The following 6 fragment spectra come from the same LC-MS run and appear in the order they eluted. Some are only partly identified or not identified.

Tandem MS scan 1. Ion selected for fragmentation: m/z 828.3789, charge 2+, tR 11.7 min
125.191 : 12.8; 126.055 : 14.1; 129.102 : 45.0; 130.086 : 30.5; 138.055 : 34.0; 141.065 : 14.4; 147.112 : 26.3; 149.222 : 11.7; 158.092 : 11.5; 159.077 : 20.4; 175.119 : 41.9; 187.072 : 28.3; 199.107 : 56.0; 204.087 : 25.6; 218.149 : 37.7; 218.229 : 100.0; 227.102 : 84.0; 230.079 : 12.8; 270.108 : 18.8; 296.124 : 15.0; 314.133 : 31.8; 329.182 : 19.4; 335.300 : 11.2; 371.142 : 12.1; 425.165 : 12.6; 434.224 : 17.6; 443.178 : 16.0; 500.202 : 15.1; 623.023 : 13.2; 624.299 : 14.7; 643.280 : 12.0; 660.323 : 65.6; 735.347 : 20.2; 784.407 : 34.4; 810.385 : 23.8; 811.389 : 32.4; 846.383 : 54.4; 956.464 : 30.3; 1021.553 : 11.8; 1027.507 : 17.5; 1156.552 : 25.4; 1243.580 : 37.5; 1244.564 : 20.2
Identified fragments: -
Putative IDs: none found

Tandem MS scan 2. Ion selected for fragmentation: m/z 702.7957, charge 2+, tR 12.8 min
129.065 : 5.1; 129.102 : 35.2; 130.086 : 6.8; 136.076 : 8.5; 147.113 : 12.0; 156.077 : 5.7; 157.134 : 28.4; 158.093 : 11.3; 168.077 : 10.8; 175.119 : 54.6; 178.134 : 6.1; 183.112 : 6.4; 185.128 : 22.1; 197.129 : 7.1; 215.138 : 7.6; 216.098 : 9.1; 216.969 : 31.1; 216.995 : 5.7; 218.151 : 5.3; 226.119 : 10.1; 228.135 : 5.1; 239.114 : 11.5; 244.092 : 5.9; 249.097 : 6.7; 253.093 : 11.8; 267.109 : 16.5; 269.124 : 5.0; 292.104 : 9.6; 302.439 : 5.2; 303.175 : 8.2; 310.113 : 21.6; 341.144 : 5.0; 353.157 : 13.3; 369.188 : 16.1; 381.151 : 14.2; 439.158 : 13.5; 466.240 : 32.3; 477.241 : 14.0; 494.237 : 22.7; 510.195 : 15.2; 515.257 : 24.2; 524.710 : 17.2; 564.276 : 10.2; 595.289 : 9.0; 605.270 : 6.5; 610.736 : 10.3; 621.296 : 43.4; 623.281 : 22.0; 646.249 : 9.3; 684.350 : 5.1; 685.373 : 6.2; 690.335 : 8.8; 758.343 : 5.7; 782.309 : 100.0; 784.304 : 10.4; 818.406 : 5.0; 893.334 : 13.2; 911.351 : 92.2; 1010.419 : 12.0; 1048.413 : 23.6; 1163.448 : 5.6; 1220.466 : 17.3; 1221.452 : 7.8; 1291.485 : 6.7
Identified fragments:
y1 +R 175.119
y2 +Q 303.175
y4 +SS 477.241
y5 +S 564.276
y6 +G 621.296
y7 +C[+58.0055] 782.309
y8 +E 911.351
y9 +H 1048.413
y9 2+ 524.710
y10 +D 1163.448
y11 +G 1220.466
y11 2+ 610.736
y12 +A 1291.485
y12 2+ 646.249
b2 +IA 185.128
b5 +GDH 494.237
b6 +E 623.281
b7 +C[+58.0055] 784.304
y1-NH3 158.093
y8-H2O 893.334
b6-H2O 605.270
a2 157.134
a5 466.240
AG internal 129.065
SQ internal 216.098
HE-CO internal 239.114
AGD internal 244.092
HE-H2O internal 249.097
DH internal 253.093
HE internal 267.109
GDH internal 310.113
AGDH internal 381.151
GDHE internal 439.158
Putative IDs:
- IAGDHEC[+58.0055]GSSSQR (very likely)

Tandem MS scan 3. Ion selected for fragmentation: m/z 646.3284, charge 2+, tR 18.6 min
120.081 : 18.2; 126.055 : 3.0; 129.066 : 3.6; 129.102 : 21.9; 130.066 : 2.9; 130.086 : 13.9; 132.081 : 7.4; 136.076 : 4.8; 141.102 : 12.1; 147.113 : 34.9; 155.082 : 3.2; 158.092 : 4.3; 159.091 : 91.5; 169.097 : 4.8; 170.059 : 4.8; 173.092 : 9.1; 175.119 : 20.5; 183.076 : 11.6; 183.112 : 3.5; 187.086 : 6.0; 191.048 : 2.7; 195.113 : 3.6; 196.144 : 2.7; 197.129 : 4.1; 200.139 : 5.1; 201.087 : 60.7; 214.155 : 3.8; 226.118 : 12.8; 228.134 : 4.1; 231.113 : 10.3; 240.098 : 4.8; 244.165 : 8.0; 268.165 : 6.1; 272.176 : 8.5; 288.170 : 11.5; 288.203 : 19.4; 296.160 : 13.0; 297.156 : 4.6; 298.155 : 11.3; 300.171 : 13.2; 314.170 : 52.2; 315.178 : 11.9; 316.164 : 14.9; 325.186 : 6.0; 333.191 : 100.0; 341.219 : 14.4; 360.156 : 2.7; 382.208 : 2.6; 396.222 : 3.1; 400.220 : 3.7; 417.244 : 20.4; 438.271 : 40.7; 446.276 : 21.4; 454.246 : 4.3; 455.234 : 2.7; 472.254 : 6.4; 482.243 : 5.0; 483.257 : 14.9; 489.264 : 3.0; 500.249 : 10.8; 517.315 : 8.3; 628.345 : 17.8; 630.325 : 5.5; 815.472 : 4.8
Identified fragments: -
Putative IDs: no reliable match

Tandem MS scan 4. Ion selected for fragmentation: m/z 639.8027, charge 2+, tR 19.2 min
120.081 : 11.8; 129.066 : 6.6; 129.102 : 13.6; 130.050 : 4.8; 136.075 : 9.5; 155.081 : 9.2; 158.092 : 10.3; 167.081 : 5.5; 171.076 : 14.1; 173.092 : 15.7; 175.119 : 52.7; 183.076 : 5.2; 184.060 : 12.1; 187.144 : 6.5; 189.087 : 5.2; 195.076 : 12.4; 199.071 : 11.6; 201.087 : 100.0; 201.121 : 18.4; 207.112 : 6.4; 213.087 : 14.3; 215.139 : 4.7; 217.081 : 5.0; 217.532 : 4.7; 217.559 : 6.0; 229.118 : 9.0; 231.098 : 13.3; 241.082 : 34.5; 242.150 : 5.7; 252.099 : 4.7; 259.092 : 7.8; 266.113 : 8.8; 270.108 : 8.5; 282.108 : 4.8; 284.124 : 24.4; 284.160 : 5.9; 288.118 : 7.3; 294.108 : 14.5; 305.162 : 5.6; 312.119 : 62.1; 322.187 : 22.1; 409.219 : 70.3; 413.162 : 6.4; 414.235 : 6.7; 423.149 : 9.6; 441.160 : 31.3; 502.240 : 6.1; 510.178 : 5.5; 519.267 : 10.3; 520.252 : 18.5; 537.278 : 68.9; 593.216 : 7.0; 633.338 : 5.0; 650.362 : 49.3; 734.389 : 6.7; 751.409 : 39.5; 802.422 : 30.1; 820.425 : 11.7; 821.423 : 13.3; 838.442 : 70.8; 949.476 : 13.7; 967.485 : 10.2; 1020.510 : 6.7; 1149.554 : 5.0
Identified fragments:
y1 +R 175.119
y2 +F 322.187
y3 +S 409.219
y4 +Q 537.278
y5 +L 650.362
y6 +T 751.409
y7 +S 838.442
y8 +E 967.485
y10 +E[Dehydrated]A 1149.554
b2 +EE[Dehydrated] 241.082
b3 +A 312.119
b4 +E 441.160
y1-NH3 158.092
y2-NH3 305.162
y4-H2O 519.267
y4-NH3 520.252
y5-NH3 633.338
y6-NH3 734.389
y7-H2O 820.425
y8-H2O 949.476
y9-H2O 1020.510
b3-H2O 294.108
b4-H2O 423.149
b5-H2O 510.178
a2 213.087
a3 284.124
E[Dehydrated]A-CO internal 155.081
ST-H2O internal 171.076
AE-CO internal 173.092
E[Dehydrated]A internal 183.076
TL-CO internal 187.144
ST internal 189.087
ES-H2O internal 199.071
AE internal 201.087
TL internal 215.139
ES internal 217.081
LQ internal 242.150
AES-H2O internal 270.108
AES internal 288.118
immonium F 120.081
Putative IDs:
- EE[Dehydrated]AESTLQSFR (long shot)
- EEAE[Dehydrated]STLQSFR (long shot)
- E[Dehydrated]EAESTLQSFR (long shot)
Too few site-determining ions to place the modification firmly.

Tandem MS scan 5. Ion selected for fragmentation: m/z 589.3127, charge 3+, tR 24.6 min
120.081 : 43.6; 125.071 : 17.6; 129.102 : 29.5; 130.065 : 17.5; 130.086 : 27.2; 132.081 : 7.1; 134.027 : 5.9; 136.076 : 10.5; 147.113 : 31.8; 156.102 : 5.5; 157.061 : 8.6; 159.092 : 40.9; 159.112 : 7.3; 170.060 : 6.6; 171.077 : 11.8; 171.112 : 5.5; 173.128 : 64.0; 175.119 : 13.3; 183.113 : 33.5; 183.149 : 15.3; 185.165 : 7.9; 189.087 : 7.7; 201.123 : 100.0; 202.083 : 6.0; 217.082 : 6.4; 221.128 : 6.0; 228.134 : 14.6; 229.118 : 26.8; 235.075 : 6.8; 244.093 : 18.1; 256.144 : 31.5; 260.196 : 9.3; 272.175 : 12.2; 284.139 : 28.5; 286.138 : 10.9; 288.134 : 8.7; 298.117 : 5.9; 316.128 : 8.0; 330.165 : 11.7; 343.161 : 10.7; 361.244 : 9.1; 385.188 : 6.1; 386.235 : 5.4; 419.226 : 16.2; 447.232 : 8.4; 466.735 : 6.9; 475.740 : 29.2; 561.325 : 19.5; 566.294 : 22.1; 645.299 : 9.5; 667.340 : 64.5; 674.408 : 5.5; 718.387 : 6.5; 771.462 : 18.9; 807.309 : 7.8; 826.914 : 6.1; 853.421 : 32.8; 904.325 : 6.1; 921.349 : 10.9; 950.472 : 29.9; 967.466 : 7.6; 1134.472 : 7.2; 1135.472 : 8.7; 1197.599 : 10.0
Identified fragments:
y1 +K 147.113
y2 +I 260.196
y3 +T 361.244
y5 +AE 561.325
y6 +I 674.408
y7 +P 771.462
y7 2+ 386.235
y11 1197.599
y16 2+ 826.914
b2 +ID 229.118
b3 +G 286.138
y1-H2O 129.102
y1-NH3 130.086
a2 201.123
GAV internal 228.134
DGA internal 244.093
DGAV internal 343.161
Putative IDs:
- IDGAVISESTPIAETIK with a sodium ion in place of a proton (+21.982 Da); the site is not settled (very likely)

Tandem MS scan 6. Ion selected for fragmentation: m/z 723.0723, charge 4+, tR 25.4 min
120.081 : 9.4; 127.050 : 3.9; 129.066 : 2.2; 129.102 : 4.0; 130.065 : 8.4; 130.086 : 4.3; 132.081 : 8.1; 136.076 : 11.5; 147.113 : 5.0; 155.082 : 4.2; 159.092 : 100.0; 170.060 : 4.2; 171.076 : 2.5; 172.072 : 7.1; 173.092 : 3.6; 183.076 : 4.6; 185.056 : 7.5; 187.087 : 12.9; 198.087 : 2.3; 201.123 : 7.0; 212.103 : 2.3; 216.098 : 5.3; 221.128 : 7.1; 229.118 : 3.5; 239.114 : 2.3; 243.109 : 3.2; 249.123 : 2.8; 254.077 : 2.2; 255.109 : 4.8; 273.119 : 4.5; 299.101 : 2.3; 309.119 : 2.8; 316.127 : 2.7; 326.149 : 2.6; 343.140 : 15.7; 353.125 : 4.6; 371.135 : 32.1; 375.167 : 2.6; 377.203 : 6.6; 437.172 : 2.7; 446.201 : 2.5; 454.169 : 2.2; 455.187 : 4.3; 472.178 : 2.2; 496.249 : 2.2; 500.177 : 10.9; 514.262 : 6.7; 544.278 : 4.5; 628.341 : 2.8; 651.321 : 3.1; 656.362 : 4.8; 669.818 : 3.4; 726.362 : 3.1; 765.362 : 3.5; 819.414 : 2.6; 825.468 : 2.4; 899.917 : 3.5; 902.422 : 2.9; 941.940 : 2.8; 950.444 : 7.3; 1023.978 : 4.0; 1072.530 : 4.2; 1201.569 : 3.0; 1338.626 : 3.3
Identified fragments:
y1 +K 147.113
y3 +TE 377.203
y4 +H 514.262
y5 +H 651.321
y6 +N 765.362
y7 +H 902.422
y9 +GL 1072.530
y10 +E 1201.569
y11 +H 1338.626
y11 2+ 669.818
y12 2+ +L 726.362
y14 2+ +SV 819.414
y15 2+ +C[+58.0055] 899.917
y16 2+ +T 950.444
y17 2+ +F 1023.978
b2 +SN[-17.0265] 185.056
b3 +W 371.135
b4 +E 500.177
y1-H2O 129.102
y1-NH3 130.086
y4-H2O 496.249
y4-NH3 2+ 249.123
b3-H2O 353.125
a3 343.140
AG internal 129.066
GN internal 172.072
NT-H2O internal 198.087
NT internal 216.098
HT internal 239.114
AGN internal 243.109
GNT-H2O internal 255.109
GNT internal 273.119
WE internal 316.127
immonium F 120.081
immonium W 159.092
Putative IDs:
- SN[-17.0265]WEAGNTFTC[+58.0055]SVLHEGLHNHHTEK (toss-up)

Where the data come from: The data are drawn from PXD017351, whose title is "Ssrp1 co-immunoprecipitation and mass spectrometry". The sample was taken from Mus musculus. The sample: strain: E14 embryonic stem cells; material: cells; treatment: control: 3HA tag only (empty pCAG-3HA); extract: anti-HA immunoprecipitation. Proteins were subjected to digestion with trypsin. Instrument: Q Exactive, HCD.